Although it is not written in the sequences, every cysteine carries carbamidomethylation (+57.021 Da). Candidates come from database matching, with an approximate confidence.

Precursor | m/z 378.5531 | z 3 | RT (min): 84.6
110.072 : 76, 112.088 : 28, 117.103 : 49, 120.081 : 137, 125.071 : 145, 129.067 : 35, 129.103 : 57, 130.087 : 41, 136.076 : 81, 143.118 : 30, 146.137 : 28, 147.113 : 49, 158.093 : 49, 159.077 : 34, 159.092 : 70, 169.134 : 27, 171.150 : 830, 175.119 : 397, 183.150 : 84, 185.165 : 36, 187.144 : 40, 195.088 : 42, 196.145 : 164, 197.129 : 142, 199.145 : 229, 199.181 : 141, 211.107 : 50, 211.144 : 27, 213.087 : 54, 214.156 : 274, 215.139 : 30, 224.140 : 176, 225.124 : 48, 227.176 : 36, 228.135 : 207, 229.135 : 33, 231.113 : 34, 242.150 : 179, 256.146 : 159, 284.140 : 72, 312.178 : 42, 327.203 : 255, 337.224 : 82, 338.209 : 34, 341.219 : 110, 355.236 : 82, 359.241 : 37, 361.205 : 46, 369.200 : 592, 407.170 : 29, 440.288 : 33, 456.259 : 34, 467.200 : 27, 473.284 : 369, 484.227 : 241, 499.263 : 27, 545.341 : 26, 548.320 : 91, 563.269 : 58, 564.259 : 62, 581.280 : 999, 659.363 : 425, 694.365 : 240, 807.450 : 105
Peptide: VVQLLPDGHR
Estimated probability: 0.99
Modifications: none | Formula: C50H84N16O14 | Precursor error: +1.9 ppm | Explained intensity: 65% | Bonds covered: 8 of 9 | Organism: Homo sapiens | Order not fixed by the main ion series: none
Annotation: 110.072 H immonium, 112.088 R-NH3 immonium, 158.093 y1-NH3, 171.150 a2, 175.119 y1, 183.150 internal LP-CO, 195.088 internal GH, 199.145 b2, 199.181 internal LL-CO, 211.144 internal LP, 213.087 internal PD, 214.156 internal QL-CO, 227.176 internal LL, 228.135 internal VQ, 242.150 internal QL, 312.178 y2, 327.203 b3, 341.219 internal VQL, 355.236 internal QLL, 369.200 y3, 407.170 internal PDGH, 440.288 b4, 467.200 y4-NH3, 484.227 y4, 563.269 y5-H2O, 564.259 y5-NH3, 581.280 y5, 694.365 y6, 807.450 y7

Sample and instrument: organism=Homo sapiens. Sample details: strain: HEK293T; material: cells; method: Q Exactive, data-dependent MS/MS. Proteins were cut into peptides with trypsin. The experiment used HCD for fragmentation.